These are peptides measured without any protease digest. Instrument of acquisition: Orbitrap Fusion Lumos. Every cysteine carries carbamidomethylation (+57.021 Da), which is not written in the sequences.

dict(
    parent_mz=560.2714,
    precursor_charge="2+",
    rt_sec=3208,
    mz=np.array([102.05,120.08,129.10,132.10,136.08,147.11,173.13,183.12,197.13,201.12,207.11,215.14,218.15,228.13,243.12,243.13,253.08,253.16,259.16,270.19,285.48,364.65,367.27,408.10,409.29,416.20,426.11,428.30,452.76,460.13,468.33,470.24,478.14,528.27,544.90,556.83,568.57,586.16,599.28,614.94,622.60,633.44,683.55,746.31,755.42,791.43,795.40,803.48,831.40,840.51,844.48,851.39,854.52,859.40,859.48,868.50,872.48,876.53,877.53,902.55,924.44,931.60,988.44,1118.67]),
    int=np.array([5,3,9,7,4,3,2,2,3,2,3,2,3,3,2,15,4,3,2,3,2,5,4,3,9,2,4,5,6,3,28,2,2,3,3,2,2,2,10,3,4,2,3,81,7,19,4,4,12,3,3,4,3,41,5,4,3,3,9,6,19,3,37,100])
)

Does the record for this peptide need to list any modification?
Yes, oxidation on M6.

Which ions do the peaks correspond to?
* 132.10 = y1 +L
* 470.24 = b4
* 599.28 = b5 +E
* 746.31 = b6 +M[Oxidation]
* 859.40 = b7 +L
* 988.44 = b8 +E
* 243.13 = y2-H2O
* 364.65 = b6-H2O++
* 795.40 = b7-CH4SO
* 924.44 = b8-CH4SO
* 831.40 = a7
* 528.27 = precursor-CH4SO++
* 102.05 = immonium E

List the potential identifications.
1) RPSEEM[Oxidation]LEL (confidence 98%)

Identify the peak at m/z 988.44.
The peak at m/z 988.44 is b8: the first 8 residues (RPSEEMLE), charge 1+.

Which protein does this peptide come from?
PALM2-AKAP2 fusion protein (PALM2AKAP2, Q9Y2D5), residues 441 to 449.

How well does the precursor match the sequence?
Theoretical m/z 560.2712; mass error +0.4 ppm.

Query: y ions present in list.
y1.